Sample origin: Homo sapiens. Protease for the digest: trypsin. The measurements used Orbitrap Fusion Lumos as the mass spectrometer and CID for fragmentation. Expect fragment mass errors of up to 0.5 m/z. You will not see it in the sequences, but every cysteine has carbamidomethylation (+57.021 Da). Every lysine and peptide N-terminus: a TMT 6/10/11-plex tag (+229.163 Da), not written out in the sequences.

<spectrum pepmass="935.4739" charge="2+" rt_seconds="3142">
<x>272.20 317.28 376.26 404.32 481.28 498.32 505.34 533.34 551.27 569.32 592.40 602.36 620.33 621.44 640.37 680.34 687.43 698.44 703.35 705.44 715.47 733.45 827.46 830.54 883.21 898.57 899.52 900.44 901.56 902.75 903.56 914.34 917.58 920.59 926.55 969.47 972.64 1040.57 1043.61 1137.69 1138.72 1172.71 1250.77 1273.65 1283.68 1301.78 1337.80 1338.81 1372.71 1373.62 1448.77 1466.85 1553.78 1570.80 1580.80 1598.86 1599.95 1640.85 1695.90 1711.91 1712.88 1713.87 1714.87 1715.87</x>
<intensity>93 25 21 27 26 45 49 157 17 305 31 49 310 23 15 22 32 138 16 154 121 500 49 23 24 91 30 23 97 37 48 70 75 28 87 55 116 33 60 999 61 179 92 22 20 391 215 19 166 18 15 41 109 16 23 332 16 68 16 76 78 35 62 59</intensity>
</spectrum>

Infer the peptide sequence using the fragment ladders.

The precursor is at m/z 935.4739, its charge is 2+, and its neutral mass is 1868.933 Da.

Here is the y series, read from the C-terminus and starting from water plus a proton (19.018):
y2 272.20: +253.18 = perhaps P + R (order unknown)
y4 498.32: +226.12 = perhaps E + P, or L/I + L/I (order unknown)
y5 569.32: +71.00 = A
y6 698.44: +129.12 = E
y7 827.46: +129.02 = E
y8 898.57: +71.11 = A
y9 969.47: +70.90 = A
y10 1040.57: +71.10 = A
y11 1137.69: +97.12 = P
y12 1250.77: +113.08 = L/I
y13 1337.80: +87.03 = S
y14 1466.85: +129.05 = E
y15 1553.78: +86.93 = S
MH+ exceeds the last y ion by 316.16, corresponding to S with the terminal +229.16

Reading from the N-terminal end, the b series starts at a proton (1.007):
b1 317.28: +316.27 = S with the terminal +229.16
b2 404.32: +87.04 = S
b3 533.34: +129.02 = E
b4 620.33: +86.99 = S
b5 733.45: +113.12 = L/I
b6 830.54: +97.09 = P
b7 901.56: +71.02 = A
b8 972.64: +71.08 = A
b9 1043.61: +70.97 = A
b10 1172.71: +129.10 = E
b11 1301.78: +129.07 = E
b12 1372.71: +70.93 = A
b14 1598.86: +226.15 = perhaps E + P, or L/I + L/I (order unknown)
b15 1695.90: +97.04 = P
The last b ion falls 156.03 short of MH+ minus water, which corresponds to R

These singly charged ions give only part of the sequence: SSESLPAAAEEA[gap 226.15]PR. Each L may be isoleucine.

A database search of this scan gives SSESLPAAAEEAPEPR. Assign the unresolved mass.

226.15 Da is PE, whose residues add up to 226.095.
Total: 1868.932 Da calculated, 1868.933 Da from the precursor.

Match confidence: near certain, 99%
Fragment matches:
ion	m/z
y2+	272.20
b1+	317.28
a2+	376.26
b2+	404.32
y4-NH3+	481.28
y4+	498.32
a3+	505.34
b3+	533.34
y5+	569.32
a4+	592.40
b4-H2O+	602.36
b4+	620.33
b4+ M+1	621.44
y6-H2O+	680.34
y6+	698.44
a5+	705.44
b5-H2O+	715.47
b5+	733.45
y7+	827.46
b6+	830.54
y8+	898.57
y8+ M+1	899.52
b7+	901.56
b7+ M+1	902.75
precursor-H2O++	926.55
y9+	969.47
b8+	972.64
y10+	1040.57
b9+	1043.61
y11+	1137.69
y11+ M+1	1138.72
b10+	1172.71
y12+	1250.77
a11+	1273.65
b11-H2O+	1283.68
b11+	1301.78
y13+	1337.80
y13+ M+1	1338.81
b12+	1372.71
b12+ M+1	1373.62
y14-H2O+	1448.77
y14+	1466.85
y15+	1553.78
b14-H2O+	1580.80
b14+	1598.86
b14+ M+1	1599.95
b15+	1695.90